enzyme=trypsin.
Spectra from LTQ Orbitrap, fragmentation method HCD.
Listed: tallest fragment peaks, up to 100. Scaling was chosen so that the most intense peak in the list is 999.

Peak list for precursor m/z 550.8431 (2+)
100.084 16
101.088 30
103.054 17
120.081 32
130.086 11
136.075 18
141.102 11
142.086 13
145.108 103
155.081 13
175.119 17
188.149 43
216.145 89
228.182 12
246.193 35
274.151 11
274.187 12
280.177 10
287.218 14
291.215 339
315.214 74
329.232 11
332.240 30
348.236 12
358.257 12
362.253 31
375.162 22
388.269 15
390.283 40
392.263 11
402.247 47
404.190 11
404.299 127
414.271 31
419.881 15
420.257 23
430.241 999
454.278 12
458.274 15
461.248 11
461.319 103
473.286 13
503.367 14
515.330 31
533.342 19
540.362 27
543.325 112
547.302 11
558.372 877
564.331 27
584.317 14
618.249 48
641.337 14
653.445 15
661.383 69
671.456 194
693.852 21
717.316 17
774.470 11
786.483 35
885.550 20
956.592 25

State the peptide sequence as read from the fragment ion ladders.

For the precursor at m/z 550.8431 in charge state 2+, the neutral mass is 1099.672 Da.

y ions read from the C-terminal end; the starting point is water plus a proton (19.018):
y1 291.215: +272.197 = K(+144.10)
y2 404.299: +113.084 = L/I
y3 461.319: +57.020 = G
y4 558.372: +97.053 = P
y5 671.456: +113.084 = L/I
y6 786.483: +115.027 = D
y7 885.550: +99.067 = V
Step from the last y ion to MH+: 215.13 = A with the terminal +144.10

b-ion ladder, read starting at the N-terminus, from a single proton (1.007):
b1 216.145: +215.138 = A with the terminal +144.10
b2 315.214: +99.069 = V
b3 430.241: +115.027 = D
b4 543.325: +113.084 = L/I

The match is the peptide [iTRAQ4plex]-AVDIPGLK[iTRAQ4plex]. Its calculated mass is 1099.684 Da. Telling L from I takes more than these masses.

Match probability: 90%
Annotated peaks: {"b3+": 430.241, "y4+": 558.372, "y1+": 291.215, "y5+": 671.456, "y2+": 404.299, "b4+": 543.325, "whole tag": 145.108, "y3+": 461.319, "b1+": 216.145, "b2+": 315.214, "a3+": 402.247, "a1+": 188.149, "y6+": 786.483, "a4+": 515.330, "y4-H2O+": 540.362, "y7+": 885.550, "a2+": 287.218, "int. PG": 155.081, "y1-NH3+": 274.187}